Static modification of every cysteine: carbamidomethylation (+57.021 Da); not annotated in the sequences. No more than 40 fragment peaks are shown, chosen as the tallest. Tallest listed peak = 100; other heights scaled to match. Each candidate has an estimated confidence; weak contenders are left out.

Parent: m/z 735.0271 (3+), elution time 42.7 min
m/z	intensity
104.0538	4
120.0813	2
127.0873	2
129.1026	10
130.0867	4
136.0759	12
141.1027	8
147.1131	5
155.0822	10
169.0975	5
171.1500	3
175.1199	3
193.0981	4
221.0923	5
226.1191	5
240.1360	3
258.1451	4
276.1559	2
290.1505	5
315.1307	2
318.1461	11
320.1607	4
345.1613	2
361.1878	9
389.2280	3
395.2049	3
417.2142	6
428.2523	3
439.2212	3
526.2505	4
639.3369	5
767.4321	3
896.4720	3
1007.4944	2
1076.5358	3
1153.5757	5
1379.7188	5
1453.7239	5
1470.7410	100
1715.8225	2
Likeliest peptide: APGYVVSSSAMEQEKLSYEK, confident
Modifications: none; Chemical formula: C96H151N23O34S; Bonds covered: 11 of 19; Protein match: BMP family ABC transporter substrate-binding protein (tpn, A0A0B7GZX0); Protein positions: 260-279; Neutral mass: 2202.059 Da
Peak annotations:
104.0538	4	M immonium
120.0813	2	none
127.0873	2	none
129.1026	10	y1-H2O
130.0867	4	y1-NH3
136.0759	12	Y immonium
141.1027	8	a2
147.1131	5	y1
155.0822	10	none
169.0975	5	b2
171.1500	3	none
175.1199	3	none
193.0981	4	none
221.0923	5	none
226.1191	5	b3
240.1360	3	none
258.1451	4	y2-H2O
276.1559	2	y2
290.1505	5	none
315.1307	2	none
318.1461	11	internal PGY
320.1607	4	internal GYV
345.1613	2	none
361.1878	9	none
389.2280	3	none
395.2049	3	none
417.2142	6	internal PGYV
428.2523	3	none
439.2212	3	y3
526.2505	4	y4
639.3369	5	y5
767.4321	3	y6
896.4720	3	y7
1007.4944	2	none
1076.5358	3	none
1153.5757	5	y9
1379.7188	5	none
1453.7239	5	none
1470.7410	100	none
1715.8225	2	y15

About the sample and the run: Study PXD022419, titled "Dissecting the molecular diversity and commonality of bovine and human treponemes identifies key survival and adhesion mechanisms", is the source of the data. Sample conditions: material: cell pellet. Proteolysis was carried out with trypsin. The instrument in this experiment was Q Exactive.